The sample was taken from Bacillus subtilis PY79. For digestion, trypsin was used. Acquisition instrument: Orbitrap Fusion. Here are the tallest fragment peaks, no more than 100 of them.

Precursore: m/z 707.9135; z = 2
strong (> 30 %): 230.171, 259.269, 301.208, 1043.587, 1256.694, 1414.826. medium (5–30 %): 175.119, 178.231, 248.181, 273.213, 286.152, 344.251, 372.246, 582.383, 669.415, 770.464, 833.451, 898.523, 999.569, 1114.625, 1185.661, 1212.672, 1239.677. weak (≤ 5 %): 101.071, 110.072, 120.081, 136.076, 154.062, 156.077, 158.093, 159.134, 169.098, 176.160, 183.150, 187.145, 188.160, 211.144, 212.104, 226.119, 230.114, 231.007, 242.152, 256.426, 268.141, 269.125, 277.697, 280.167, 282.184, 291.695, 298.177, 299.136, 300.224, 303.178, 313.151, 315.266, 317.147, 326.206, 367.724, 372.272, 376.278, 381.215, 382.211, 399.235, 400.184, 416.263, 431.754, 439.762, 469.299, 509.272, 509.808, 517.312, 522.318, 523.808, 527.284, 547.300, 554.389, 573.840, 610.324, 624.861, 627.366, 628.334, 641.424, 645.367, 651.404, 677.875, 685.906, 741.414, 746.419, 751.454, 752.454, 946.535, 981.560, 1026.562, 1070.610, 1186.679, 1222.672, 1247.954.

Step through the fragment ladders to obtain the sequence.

Precursor at m/z 707.9135 and 2+, hence neutral mass 1413.812 Da.

y series read C-terminus first; origin at water plus a proton (19.018):
y1 175.119: +156.101 = R
y2 303.178: +128.059 = Q
y3 416.263: +113.085 = L/I
y4 517.312: +101.049 = T
y5 645.367: +128.055 = Q
y6 746.419: +101.052 = T
y7 833.451: +87.032 = S
y8 946.535: +113.084 = L/I
y9 1043.587: +97.052 = P
y10 1114.625: +71.038 = A
From the end of the y ladder to the whole peptide (MH+): 300.19 = A with the terminal +229.16

b ladder from the N-terminus, baseline proton = 1.007:
b1 301.208: +300.201 = A with the terminal +229.16
b2 372.246: +71.038 = A
b3 469.299: +97.053 = P
b4 582.383: +113.084 = L/I
b5 669.415: +87.032 = S
b6 770.464: +101.049 = T
b7 898.523: +128.059 = Q
b8 999.569: +101.046 = T
Remainder from the last b ion to MH+ minus water: 397.24 = a gap, left open

The peptide (+229.16)-AAPISTQTLQR is the match, with a theoretical mass of 1413.814 Da. Caveat: nothing in these steps tells L from I.

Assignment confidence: almost certain
Explained peaks: 1414.83 = p; 1043.59 = y9; 230.17 = cleaved tag; 301.21 = b1; 372.25 = b2; 1114.63 = y10; 273.21 = a1; 175.12 = y1; 582.38 = b4; 344.25 = a2; 999.57 = b8; 669.42 = b5; 833.45 = y7; 770.46 = b6; 898.52 = b7; 286.15 = y2-NH3; 469.30 = b3; 946.54 = y8; 746.42 = y6; 554.39 = a4; 1026.56 = y9-NH3; 101.07 = immonium Q; 752.45 = b6-H2O; 298.18 = int. PIS; 527.28 = int. PISTQ; 645.37 = y5; 651.40 = b5-H2O; 981.56 = b8-H2O; 303.18 = y2; 416.26 = y3; 628.33 = int. PISTQT; 158.09 = y1-NH3; 641.42 = a5; 399.24 = y3-NH3; 317.15 = int. STQ; 517.31 = y4; 627.37 = y5-H2O; 280.17 = int. PIS-H2O; 299.14 = int. STQ-H2O; 282.18 = int. API